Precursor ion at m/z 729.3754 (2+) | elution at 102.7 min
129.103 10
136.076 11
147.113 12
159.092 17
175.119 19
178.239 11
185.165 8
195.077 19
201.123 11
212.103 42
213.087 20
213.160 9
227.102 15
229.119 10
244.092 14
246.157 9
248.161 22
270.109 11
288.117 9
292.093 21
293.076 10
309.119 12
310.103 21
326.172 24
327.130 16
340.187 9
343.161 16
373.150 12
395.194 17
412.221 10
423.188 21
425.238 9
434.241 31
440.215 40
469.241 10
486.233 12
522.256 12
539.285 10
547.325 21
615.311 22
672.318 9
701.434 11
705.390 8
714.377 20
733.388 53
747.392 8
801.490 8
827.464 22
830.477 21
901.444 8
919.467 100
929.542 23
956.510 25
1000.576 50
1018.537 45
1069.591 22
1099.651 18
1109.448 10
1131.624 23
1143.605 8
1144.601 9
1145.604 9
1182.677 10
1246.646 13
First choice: NPDLVWGELWTK, 99%
Mods: none; Theoretical neutral mass: 1456.7351 Da; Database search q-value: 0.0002
Marked peaks: 919.47 y7; 733.39 y6; 1018.54 y8; 212.10 b2; 440.22 b4; 434.24 y3; 326.17 int. PDL; 1131.62 y9; 615.31 y10-NH3++; 248.16 y2; 423.19 b4-NH3; 310.10 b3-NH3; 547.33 y4; 213.09 int. PD; 195.08 b2-NH3; 159.09 imm W; 327.13 b3; 1246.65 y10; 486.23 int. WGEL; 522.26 b5-NH3; 309.12 b3-H2O; 373.15 int. WGE; 147.11 y1; 201.12 int. DL-CO; 539.29 b5; 129.10 y1-H2O; 229.12 int. DL; 412.22 a4; 425.24 int. PDLV; 213.16 int. LV; 185.17 int. LV-CO

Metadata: organism=Moorella thermoacetica ATCC 39073. Conditions of this sample: strain: ATCC 39073. The protease here was trypsin. Mass spectrometer: Orbitrap Fusion Lumos. Fragmentation method: HCD.